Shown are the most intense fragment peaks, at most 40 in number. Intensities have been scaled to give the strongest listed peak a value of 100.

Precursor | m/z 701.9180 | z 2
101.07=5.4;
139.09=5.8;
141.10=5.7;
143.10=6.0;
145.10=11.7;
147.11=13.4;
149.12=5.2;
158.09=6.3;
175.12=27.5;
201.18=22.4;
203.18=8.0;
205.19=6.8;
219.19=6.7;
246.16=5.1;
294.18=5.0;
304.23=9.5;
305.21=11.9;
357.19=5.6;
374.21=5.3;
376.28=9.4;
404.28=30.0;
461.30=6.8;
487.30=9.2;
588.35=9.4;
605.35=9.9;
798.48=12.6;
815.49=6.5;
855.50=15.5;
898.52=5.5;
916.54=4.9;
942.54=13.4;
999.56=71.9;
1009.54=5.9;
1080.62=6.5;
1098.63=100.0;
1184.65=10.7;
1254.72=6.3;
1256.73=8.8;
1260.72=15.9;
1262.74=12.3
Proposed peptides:
- [iTRAQ8plex]-VGSGPLTLQAR | near certain
Modifications: an iTRAQ 8-plex tag on the N-terminus
Elemental formula: C54[13C]7H107N18[15N]O18
Bond coverage: 9 of 10
Measured neutral mass: 1401.821 Da
Marked peaks: 175.12 = y1+ +R, 246.16 = y2+ +A, 374.21 = y3+ +Q, 487.30 = y4+ +L, 588.35 = y5+ +T, 798.48 = y7+ +PL, 855.50 = y8+ +G, 942.54 = y9+ +S, 999.56 = y10+ +G, 404.28 = b1+ +[iTRAQ8plex]-V, 461.30 = b2+ +G, 605.35 = b4+ +SG, 815.49 = b6+ +PL, 916.54 = b7+ +T, 158.09 = y1-NH3+, 357.19 = y3-NH3+, 898.52 = b7-H2O+, 376.28 = a1+, 101.07 = immonium Q

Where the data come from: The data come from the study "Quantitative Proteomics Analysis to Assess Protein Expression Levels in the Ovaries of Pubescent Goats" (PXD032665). The sample material stems from Capra hircus. The peptides result from digestion with trypsin. For these measurements the instrument was Q Exactive HF.